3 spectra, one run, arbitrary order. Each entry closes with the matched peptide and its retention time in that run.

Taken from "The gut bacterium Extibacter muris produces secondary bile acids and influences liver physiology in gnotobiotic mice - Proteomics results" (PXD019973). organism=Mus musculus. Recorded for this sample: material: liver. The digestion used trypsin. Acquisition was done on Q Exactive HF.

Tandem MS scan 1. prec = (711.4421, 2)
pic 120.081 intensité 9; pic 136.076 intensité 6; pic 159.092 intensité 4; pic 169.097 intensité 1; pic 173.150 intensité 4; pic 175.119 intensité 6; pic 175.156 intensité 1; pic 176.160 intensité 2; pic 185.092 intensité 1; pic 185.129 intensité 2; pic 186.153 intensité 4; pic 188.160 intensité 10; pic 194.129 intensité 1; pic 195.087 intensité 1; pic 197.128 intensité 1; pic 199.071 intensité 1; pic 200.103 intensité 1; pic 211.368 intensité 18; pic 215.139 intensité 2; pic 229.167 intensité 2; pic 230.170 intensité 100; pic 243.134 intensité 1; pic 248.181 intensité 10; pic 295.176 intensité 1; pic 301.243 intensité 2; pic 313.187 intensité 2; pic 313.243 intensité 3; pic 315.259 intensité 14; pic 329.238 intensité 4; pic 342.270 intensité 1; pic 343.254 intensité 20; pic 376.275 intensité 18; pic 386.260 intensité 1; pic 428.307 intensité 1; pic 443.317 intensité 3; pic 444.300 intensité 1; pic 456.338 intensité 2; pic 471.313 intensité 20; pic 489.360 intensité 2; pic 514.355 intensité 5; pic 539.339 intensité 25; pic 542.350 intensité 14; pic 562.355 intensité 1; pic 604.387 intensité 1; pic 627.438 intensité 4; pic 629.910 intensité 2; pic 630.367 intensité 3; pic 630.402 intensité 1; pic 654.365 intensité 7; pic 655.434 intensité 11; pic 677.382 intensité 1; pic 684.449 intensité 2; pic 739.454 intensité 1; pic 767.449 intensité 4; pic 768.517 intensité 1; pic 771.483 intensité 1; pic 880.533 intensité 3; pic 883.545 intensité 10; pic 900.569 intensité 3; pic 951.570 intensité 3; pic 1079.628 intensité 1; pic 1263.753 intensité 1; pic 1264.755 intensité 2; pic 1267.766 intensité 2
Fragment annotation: 539.339 y_2; 654.365 y_3; 767.449 y_4; 880.533 y_5; 951.570 y_6; 1079.628 y_7; 343.254 b_1; 471.313 b_2; 542.350 b_3; 655.434 b_4; 768.517 b_5; 883.545 b_6; 315.259 a_1; 443.317 a_2; 514.355 a_3; 627.438 a_4; 313.187 int. QAL; 136.076 imm(Y); 230.170 whole tag
Candidate peptides:
1) (tmt)-IQALLDK(tmt)Y 99%
Recorded at 89.9 min

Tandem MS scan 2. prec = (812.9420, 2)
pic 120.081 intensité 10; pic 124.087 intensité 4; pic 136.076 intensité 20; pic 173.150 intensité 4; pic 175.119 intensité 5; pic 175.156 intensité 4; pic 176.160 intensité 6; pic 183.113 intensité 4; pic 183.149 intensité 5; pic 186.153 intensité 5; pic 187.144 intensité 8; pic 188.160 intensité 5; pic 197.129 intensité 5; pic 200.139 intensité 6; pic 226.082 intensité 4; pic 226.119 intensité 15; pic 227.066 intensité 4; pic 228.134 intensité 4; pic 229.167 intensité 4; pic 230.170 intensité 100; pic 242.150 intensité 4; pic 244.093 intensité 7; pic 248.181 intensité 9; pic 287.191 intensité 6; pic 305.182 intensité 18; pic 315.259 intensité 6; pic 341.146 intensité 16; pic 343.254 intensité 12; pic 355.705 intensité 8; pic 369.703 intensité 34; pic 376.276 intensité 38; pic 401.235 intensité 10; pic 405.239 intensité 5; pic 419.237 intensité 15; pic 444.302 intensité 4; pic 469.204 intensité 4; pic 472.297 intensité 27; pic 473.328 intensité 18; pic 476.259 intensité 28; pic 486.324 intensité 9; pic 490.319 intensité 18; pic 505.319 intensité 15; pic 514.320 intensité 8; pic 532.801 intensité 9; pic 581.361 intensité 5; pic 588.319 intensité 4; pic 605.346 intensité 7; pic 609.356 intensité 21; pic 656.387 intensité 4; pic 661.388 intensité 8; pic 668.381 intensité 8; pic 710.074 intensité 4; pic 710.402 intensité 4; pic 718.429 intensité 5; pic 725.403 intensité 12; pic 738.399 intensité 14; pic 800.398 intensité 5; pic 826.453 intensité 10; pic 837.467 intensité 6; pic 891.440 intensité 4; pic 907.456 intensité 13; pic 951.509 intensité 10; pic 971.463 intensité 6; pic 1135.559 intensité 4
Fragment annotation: 376.276 y_1; 490.319 y_2; 605.346 y_3; 718.429 y_4; 287.191 b_1; 401.235 b_2; 514.320 b_3; 661.388 b_4; 907.456 b_6; 1135.559 b_8; 588.319 y_3-NH3; 486.324 a_3; 120.081 imm(F); 230.170 whole tag
Candidate peptides:
1) (tmt)-GNLFMDIN(deam)NK(tmt) 98%
Recorded at 82.0 min

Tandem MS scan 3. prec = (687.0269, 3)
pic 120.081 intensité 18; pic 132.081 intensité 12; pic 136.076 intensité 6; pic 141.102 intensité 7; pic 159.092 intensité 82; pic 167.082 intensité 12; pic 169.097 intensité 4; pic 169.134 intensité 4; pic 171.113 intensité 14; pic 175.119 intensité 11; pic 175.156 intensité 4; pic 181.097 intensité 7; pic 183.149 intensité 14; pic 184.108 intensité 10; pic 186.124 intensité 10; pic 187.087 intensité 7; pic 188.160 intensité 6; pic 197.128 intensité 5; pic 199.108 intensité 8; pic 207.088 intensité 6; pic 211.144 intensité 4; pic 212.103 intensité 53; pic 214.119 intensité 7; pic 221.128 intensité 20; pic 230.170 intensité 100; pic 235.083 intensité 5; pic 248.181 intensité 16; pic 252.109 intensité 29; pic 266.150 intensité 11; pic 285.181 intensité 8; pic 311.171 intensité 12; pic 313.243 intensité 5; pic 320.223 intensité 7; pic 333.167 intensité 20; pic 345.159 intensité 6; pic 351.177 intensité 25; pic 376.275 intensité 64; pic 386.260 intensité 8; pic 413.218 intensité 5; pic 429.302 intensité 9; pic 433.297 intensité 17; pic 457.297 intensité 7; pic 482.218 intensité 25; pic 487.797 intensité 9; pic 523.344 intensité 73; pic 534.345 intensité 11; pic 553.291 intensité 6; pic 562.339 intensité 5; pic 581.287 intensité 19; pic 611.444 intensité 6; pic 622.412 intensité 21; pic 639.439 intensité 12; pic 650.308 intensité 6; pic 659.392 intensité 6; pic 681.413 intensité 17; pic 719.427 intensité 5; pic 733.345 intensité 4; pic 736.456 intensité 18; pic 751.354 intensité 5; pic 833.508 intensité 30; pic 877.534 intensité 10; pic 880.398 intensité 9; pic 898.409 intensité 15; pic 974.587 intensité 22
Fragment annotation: 376.275 y_1; 523.344 y_2; 622.412 y_3; 736.456 y_4; 833.508 y_5; 252.109 b_2; 351.177 b_3; 482.218 b_4; 581.287 b_5; 898.409 b_8; 719.427 y_4-NH3; 235.083 b_2-NH3; 333.167 b_3-H2O; 650.308 b_6-H2O; 751.354 b_7-H2O; 880.398 b_8-H2O; 553.291 a_5; 141.102 int. AP-CO; 169.097 int. AP; 184.108 int. PN-CO; 186.124 int. NV-CO; 212.103 int. PN; 214.119 int. NV; 311.171 int. PNV; 345.159 int. NVM; 120.081 imm(F); 159.092 imm(W); 230.170 whole tag
Candidate peptides:
1) HNVMVSTEWAAPNVFK(tmt) 99%
Recorded at 75.2 min